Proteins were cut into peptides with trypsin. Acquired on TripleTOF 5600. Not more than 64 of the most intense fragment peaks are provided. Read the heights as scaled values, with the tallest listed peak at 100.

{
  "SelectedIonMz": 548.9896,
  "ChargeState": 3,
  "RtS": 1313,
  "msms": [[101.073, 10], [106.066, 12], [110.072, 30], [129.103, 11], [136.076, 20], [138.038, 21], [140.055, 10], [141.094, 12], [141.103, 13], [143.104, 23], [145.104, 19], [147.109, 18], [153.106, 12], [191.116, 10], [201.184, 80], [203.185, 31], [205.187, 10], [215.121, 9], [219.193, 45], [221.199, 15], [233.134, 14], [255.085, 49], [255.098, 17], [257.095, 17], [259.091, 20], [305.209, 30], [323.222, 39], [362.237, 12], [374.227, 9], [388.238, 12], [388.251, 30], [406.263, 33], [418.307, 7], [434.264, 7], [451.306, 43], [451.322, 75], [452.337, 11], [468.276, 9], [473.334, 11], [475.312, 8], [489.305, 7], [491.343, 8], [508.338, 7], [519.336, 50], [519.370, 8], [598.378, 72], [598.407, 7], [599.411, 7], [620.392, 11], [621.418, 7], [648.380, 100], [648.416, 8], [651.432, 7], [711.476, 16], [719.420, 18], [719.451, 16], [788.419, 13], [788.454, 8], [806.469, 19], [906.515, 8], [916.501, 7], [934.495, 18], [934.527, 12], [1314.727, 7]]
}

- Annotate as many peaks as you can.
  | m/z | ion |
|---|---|
| 451.322 | y1 +K(+304.21) |
| 598.378 | y2 +F |
| 711.476 | y3 +I |
| 406.263 | b1 +(+304.21)-T |
| 519.336 | b2 +L |
| 648.380 | b3 +E |
| 719.420 | b4 +A |
| 806.469 | b5 +S |
| 934.527 | b6 +Q |
| 788.454 | b5-H2O |
| 916.501 | b6-H2O |
| 491.343 | a2 |
| 620.392 | a3 |
| 101.073 | imm Q |

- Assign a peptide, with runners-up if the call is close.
  (+304.21)-TLEASQIFK(+304.21) (confidence 99%)

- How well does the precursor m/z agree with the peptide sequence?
  The mass error is -14.5 ppm, as the calculated m/z is 548.9975.

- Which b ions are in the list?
  b1, b2, b3, b4, b5 and b6.